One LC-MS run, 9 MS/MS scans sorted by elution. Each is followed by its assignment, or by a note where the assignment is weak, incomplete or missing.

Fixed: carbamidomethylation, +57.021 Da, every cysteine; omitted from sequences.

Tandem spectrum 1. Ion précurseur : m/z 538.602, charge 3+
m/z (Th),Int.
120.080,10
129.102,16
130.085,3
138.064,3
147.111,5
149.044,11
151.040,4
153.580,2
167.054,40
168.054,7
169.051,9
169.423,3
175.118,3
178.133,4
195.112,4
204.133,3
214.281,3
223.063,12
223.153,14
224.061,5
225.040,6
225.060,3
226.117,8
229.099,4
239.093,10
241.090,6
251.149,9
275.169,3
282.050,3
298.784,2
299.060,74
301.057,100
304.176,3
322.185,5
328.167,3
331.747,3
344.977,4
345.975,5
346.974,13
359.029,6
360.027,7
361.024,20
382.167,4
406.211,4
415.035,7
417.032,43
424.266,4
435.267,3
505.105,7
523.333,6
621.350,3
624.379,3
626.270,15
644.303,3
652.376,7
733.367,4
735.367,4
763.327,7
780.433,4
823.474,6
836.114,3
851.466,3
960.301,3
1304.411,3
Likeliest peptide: unidentified
Precursor neutral mass: 1612.784 Da

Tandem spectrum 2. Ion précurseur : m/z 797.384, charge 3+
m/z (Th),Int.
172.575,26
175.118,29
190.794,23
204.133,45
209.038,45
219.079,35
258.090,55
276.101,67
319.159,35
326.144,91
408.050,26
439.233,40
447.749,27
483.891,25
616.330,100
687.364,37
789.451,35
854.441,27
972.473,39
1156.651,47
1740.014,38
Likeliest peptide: unassigned
Precursor neutral mass: 2389.130 Da
A peptide near this m/z would explain some peaks: TSHITVVVAAPSLDGK/2 at m/z 797.94, with 204.133 = y2, 319.159 = y3, 326.144 = b3, 439.233 = b4, 616.330 = y6, 687.364 = y7, 1156.651 = y12

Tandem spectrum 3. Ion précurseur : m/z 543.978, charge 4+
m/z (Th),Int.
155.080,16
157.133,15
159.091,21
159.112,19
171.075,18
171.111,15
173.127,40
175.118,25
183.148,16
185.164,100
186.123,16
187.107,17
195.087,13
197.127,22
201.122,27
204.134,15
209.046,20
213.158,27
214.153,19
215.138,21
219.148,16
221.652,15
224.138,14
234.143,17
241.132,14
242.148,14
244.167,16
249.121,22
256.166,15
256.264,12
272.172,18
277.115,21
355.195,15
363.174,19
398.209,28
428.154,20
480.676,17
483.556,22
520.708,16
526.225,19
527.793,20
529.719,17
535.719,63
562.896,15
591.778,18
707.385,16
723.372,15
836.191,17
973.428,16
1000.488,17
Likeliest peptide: no confident match
Precursor neutral mass: 2171.883 Da

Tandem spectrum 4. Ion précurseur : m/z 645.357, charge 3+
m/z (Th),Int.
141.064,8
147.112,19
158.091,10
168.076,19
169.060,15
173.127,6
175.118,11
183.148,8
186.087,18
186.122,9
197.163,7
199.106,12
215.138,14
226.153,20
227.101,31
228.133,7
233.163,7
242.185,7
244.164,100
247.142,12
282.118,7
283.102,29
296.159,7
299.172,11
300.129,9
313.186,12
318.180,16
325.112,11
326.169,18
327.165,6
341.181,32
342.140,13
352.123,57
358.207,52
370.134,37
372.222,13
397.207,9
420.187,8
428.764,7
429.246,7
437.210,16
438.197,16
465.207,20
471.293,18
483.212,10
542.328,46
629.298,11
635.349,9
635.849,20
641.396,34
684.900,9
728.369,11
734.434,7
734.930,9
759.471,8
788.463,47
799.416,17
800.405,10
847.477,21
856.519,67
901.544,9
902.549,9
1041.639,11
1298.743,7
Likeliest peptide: no reliable match
Precursor neutral mass: 1933.049 Da
A peptide near this m/z would explain some peaks: QGNSLFVAINPK/2 at m/z 644.35, with 147.112 = y1, 186.087 = b2, 244.164 = y2, 300.129 = b3, 358.207 = y3, 471.293 = y4, 542.328 = y5, 641.396 = y6, 788.463 = y7

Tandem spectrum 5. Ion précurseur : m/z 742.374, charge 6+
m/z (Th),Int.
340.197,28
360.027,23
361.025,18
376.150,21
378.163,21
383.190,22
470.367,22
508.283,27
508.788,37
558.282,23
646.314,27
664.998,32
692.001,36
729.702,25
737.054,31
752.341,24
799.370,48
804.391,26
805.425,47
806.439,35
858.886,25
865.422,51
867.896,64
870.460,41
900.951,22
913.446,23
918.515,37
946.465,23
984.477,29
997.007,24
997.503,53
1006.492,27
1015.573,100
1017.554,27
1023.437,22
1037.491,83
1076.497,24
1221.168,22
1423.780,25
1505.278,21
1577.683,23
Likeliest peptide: no reliable match
Precursor neutral mass: 4448.200 Da

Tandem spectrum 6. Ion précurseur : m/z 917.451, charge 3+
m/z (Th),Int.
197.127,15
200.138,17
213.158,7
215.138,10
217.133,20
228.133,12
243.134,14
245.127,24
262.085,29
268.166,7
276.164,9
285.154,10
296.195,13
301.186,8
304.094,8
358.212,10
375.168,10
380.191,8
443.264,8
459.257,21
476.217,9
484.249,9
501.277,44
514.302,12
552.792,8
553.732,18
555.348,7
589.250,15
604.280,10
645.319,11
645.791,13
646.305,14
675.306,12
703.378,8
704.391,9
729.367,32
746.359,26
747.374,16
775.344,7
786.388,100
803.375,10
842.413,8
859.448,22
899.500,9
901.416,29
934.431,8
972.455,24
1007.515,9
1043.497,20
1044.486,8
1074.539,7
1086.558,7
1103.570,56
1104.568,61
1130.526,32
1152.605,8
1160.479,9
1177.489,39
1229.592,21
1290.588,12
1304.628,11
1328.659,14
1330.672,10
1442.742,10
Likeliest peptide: no peptide assigned
Precursor neutral mass: 2749.331 Da

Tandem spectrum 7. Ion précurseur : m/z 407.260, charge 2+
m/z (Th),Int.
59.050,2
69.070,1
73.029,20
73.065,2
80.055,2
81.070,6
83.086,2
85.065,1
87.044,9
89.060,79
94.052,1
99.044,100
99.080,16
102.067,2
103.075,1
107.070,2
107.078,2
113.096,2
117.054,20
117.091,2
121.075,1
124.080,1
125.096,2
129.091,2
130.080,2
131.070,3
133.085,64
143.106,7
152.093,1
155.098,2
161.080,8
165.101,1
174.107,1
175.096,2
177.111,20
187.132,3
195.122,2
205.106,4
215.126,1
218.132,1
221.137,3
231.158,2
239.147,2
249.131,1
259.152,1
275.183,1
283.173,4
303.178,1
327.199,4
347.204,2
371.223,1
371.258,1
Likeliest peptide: unknown
Precursor neutral mass: 812.505 Da

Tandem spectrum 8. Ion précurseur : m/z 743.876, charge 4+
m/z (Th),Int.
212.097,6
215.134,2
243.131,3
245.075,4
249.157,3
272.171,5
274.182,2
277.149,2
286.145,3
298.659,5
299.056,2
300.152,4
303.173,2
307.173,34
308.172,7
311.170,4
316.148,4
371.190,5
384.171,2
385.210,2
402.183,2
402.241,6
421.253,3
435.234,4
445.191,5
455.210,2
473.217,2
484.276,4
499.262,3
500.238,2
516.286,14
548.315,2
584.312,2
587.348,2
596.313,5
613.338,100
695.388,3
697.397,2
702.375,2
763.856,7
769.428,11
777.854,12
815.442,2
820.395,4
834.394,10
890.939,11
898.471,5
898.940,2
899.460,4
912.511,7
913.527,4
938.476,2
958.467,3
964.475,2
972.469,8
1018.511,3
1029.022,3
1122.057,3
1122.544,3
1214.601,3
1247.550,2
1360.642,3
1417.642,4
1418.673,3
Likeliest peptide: not identified
Precursor neutral mass: 2971.475 Da

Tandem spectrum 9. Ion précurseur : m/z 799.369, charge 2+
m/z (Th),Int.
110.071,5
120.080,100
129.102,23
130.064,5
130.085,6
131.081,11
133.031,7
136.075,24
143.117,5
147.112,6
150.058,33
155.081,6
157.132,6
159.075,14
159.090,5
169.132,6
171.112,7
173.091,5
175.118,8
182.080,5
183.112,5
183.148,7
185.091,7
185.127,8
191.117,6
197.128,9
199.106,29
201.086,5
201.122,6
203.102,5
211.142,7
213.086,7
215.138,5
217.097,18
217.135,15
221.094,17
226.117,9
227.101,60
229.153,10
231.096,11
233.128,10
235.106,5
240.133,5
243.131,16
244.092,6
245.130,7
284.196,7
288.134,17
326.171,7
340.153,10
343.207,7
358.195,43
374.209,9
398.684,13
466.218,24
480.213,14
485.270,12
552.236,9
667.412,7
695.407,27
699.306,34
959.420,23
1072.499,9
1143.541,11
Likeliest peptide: not identified
Precursor neutral mass: 1596.723 Da

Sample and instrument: The sample was obtained from Nitrospira moscoviensis. Sample conditions: run type: fraction series; strain: M-1; genome: NZ_CP011801.1; material: cells; medium: NOB mineral salts medium with nitrite; setting: membrane bioreactor, steady state; extract: soluble protein fraction, high pH reversed-phase fractionated; fraction: high pH fraction 6. The protease here was trypsin. MS used: Q Exactive.